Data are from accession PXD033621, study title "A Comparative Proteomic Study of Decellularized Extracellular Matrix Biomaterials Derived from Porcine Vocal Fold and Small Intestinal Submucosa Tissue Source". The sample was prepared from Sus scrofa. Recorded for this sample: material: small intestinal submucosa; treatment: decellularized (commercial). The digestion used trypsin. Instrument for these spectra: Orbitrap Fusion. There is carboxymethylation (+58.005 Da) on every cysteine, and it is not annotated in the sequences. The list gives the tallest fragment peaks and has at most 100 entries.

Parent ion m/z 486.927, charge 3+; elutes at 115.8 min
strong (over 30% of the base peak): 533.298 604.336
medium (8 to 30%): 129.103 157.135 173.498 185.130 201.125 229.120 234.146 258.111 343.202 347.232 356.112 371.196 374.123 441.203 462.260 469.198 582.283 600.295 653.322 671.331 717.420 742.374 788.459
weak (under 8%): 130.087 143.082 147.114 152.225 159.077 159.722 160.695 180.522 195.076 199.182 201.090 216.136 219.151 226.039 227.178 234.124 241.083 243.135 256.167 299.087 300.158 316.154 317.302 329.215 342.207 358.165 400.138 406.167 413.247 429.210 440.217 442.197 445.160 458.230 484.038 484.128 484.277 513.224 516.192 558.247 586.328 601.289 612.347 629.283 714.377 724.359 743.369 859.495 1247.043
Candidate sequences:
1. EEDLLAAIAADLSK - 99%
Mods: none | Theoretical neutral mass: 1457.7613 Da | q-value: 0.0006 | Precursor neutral mass: 1457.759 Da
Identified fragments: 147.114 is y1, 234.146 is y2, 347.232 is y3, 462.260 is y4, 533.298 is y5, 604.336 is y6, 717.420 is y7, 788.459 is y8, 859.495 is y9, 374.123 is b3, 600.295 is b5, 671.331 is b6, 742.374 is b7, 129.103 is y1-H2O, 130.087 is y1-NH3, 216.136 is y2-H2O, 586.328 is y6-H2O, 241.083 is b2-H2O, 356.112 is b3-H2O, 469.198 is b4-H2O, 582.283 is b5-H2O, 653.322 is b6-H2O, 724.359 is b7-H2O, 714.377 is a7, 143.082 is int. AA, 157.135 is int. LA-CO, 185.130 is int. LA, 199.182 is int. LL-CO, 201.125 is int. LS, 227.178 is int. LL, 229.120 is int. DL, 256.167 is int. LAA, 258.111 is int. AAD, 300.158 is int. ADL, 316.154 is int. DLS, 342.207 is int. DLL, 358.165 is int. EDL, 371.196 is int. IAAD